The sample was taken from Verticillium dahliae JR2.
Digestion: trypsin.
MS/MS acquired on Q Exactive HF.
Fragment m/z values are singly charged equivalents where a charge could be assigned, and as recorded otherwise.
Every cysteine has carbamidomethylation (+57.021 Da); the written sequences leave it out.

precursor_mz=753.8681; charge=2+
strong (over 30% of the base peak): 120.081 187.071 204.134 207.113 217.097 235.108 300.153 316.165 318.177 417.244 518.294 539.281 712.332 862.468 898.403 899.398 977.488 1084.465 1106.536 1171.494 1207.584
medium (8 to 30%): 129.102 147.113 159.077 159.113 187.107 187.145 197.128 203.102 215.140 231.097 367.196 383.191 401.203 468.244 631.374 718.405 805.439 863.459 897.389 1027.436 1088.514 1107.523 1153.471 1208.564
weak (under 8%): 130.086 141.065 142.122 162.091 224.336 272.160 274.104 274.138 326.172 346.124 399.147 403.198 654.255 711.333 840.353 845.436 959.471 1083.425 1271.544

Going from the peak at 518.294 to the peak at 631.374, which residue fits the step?
gap=113.080; residue=leucine or isoleucine (L/I); residue mass=113.084

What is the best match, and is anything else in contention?
GEITEDGSSLTVNGK (confidence 0.99)

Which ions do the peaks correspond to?
147.11 y1 +K, 204.13 y2 +G, 318.18 y3 +N, 417.24 y4 +V, 518.29 y5 +T, 631.37 y6 +L, 718.41 y7 +S, 805.44 y8 +S, 862.47 y9 +G, 977.49 y10 +D, 1106.54 y11 +E, 1207.58 y12 +T, 187.07 b2 +GE, 300.15 b3 +I, 401.20 b4 +T, 129.10 y1-H2O, 130.09 y1-NH3, 187.11 y2-NH3, 845.44 y9-NH3, 959.47 y10-H2O, 1088.51 y11-H2O, 383.19 b4-H2O, 159.08 a2, 272.16 a3, 187.15 int. IT-CO, 197.13 int. IT-H2O, 203.10 int. TE-CO, 215.14 int. IT, 231.10 int. TE, 346.12 int. TED

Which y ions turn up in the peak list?
y1, y2, y3, y4, y5, y6, y7, y8, y9, y10, y11 and y12.